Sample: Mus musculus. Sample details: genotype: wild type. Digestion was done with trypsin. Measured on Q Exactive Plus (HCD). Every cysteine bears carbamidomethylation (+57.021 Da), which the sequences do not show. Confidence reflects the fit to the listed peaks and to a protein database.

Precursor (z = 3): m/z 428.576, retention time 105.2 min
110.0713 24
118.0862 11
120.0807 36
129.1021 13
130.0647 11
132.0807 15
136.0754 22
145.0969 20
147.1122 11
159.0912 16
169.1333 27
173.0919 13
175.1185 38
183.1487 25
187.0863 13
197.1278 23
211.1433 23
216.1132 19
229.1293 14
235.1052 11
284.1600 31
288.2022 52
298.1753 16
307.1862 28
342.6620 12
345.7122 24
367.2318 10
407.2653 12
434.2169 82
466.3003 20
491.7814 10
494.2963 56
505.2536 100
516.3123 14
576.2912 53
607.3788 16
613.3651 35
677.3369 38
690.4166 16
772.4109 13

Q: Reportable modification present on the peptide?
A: None.

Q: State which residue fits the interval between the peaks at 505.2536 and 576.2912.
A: The residue matching the gap of 71.0376 is alanine (A), residue mass 71.0371.

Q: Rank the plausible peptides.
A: PVSPLLTAAGMAR
Confidence in the match: 99%

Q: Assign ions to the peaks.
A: internal-TA-CO 145.10 | a2+ 169.13 | internal-TA 173.09 | y1+ 175.12 | internal-PL-CO 183.15 | b2+ 197.13 | internal-PL 211.14 | y2-NH3+ 229.13 | b3+ 284.16 | internal-SPL 298.18 | y4+ 434.22 | a5+ 466.30 | y10-H2O++ 491.78 | b5+ 494.30 | y5+ 505.25 | y6+ 576.29 | b6+ 607.38 | y7+ 677.34 | b7-H2O+ 690.42 | y8-H2O+ 772.41

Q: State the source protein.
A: Creatine kinase U-type, mitochondrial (Ckmt1, P30275), residues 231 to 243.